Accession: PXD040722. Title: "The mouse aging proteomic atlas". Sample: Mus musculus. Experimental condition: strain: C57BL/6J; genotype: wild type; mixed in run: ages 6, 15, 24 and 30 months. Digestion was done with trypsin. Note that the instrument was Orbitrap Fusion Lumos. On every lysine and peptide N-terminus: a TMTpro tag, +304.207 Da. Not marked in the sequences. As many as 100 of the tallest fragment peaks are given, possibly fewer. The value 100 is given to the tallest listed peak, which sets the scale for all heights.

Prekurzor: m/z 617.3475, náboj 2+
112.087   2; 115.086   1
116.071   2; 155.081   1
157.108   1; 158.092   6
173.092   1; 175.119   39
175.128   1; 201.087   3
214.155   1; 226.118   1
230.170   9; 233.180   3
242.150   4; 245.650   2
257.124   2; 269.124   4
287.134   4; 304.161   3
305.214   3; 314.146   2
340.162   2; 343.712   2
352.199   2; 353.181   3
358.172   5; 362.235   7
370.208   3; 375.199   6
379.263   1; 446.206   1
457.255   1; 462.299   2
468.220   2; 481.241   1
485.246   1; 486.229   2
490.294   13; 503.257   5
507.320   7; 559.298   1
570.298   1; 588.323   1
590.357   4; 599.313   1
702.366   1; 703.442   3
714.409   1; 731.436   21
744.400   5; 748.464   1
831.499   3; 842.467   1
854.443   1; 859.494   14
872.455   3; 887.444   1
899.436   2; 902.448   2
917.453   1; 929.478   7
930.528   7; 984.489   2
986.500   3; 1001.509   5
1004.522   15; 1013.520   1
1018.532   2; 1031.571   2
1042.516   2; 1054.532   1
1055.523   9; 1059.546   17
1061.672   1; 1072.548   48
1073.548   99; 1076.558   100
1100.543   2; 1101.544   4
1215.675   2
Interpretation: GQQLQAER, almost certain
Modifications: only the fixed ones | Mass error: +0.5 ppm | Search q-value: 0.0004 | From protein: Myosin-11 (Myh11, Q69ZX3) | Organism: Mus musculus | Precursor neutral mass: 1232.680 Da
Explained peaks: 112.087 is Imm-R-NH3 | 157.108 is y1-H2O+ | 158.092 is y1-NH3+ | 175.119 is y1+ | 287.134 is y2-NH3+ | 304.161 is y2+ | 305.214 is whole tag | 358.172 is y3-NH3+ | 362.235 is b1+ | 370.208 is QQL internal | 375.199 is y3+ | 462.299 is a2+ | 485.246 is y4-H2O+ | 486.229 is y4-NH3+ | 490.294 is b2+ | 503.257 is y4+ | 590.357 is a3+ | 599.313 is y5-NH3+ | 703.442 is a4+ | 714.409 is b4-NH3+ | 731.436 is b4+ | 744.400 is y6+ | 831.499 is a5+ | 842.467 is b5-NH3+ | 854.443 is y7-H2O+ | 859.494 is b5+ | 872.455 is y7+ | 930.528 is b6+